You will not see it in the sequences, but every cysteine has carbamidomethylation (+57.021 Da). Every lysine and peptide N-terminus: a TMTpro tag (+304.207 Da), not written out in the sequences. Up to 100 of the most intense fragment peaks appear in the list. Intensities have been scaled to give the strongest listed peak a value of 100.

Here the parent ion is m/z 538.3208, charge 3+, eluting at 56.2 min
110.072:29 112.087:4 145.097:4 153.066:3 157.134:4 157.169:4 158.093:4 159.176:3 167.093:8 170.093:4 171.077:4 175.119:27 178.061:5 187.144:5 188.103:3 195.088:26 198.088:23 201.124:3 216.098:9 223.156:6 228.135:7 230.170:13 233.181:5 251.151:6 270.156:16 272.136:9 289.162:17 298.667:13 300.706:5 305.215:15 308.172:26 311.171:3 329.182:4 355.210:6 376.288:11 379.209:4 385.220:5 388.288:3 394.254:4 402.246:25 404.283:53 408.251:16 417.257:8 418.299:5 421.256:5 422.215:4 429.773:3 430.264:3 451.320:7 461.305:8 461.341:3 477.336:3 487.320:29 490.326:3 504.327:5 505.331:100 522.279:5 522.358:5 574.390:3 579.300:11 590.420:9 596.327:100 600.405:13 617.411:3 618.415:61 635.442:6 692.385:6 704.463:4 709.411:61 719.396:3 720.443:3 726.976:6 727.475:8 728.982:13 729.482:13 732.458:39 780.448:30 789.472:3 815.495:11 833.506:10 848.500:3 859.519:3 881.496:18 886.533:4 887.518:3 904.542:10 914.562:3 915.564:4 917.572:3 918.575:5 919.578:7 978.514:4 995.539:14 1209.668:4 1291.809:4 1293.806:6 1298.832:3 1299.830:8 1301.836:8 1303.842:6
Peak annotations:
ion	m/z
b2	505.331
y5	596.327
y6	709.411
b3	618.415
b1	404.283
b4	732.458
y7	780.448
immonium H	110.072
b2-H2O	487.320
y1	175.119
int. GH	195.088
int. IGH	308.172
y3	402.246
int. NT-H2O	198.088
y8	881.496
y2	289.162
y4++	270.156
cleaved tag	305.215
y9	995.539
b3-H2O	600.405
y5++	298.667
y5-NH3	579.300
a1	376.288
b5-H2O	815.495
b5	833.506
b6	904.542
a3	590.420
int. NT	216.098
y2-NH3	272.136
int. GH-CO	167.093
int. IN	228.135
int. HI-CO	223.156
int. HI	251.151
y6-NH3	692.385
y6++	355.210
y4-NH3	522.279
y3-NH3	385.220
int. IGHI	421.256
y11	1209.668
b6-H2O	886.533
immonium R-NH3	112.087
y9-NH3	978.514
y1-NH3	158.093
int. AIGH	379.209
int. GHIN	422.215
int. TIN	329.182
a4	704.463
b6-NH3	887.518
int. NT-CO	188.103
a2	477.336
int. TIN-H2O	311.171
Best hit: VTINTAIGHINR (prob. 0.99)
Modified residues: only the fixed ones | Elemental formula: C64[13C]7H122N20[15N]2O20 | Calculated mass: 1611.9381 Da | Precursor error: +1.5 ppm | Matched intensity: 78% | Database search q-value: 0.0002 | Species: Homo sapiens | Order not fixed by the main ion series: none

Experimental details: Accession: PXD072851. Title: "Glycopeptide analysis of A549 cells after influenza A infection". Conditions of this sample: organism: Homo sapiens; influenza A virus; strain: A549; material: cells; fraction: F14. Proteins were cut into peptides with trypsin. Tandem mass spectra were obtained by HCD.